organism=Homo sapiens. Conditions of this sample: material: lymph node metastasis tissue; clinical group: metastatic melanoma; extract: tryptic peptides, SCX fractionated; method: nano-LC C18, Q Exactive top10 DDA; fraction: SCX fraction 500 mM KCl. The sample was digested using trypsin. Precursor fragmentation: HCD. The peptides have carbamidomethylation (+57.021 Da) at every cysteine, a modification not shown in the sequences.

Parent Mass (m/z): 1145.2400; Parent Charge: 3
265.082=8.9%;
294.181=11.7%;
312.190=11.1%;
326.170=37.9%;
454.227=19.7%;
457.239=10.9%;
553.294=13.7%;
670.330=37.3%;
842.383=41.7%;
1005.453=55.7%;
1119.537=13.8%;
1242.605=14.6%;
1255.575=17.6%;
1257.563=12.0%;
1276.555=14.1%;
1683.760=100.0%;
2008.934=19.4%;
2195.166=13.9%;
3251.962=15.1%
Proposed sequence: GLNPDLQVIPLTYPLDPTTEHIYGDNFFSR picked at isotope +1, probability 45%; or GLN(+0.98)PDLQVIPLTYPLDPTTEHIYGDNFFSR, probability 10%; or GLNPDLQ(+0.98)VIPLTYPLDPTTEHIYGDNFFSR, probability 5%
Observed mass: 3432.698 Da (M+1 peak)
Ion assignments (best match): y5 at 670.330 | y7 at 842.383 | y8 at 1005.453 | y10 at 1255.575 | y14 at 1683.760 | y17 at 2008.934 | internal PLT-H2O at 294.181 | internal PLT at 312.190 | internal PDL at 326.170 | internal PDLQ at 454.227 | internal PDLQV at 553.294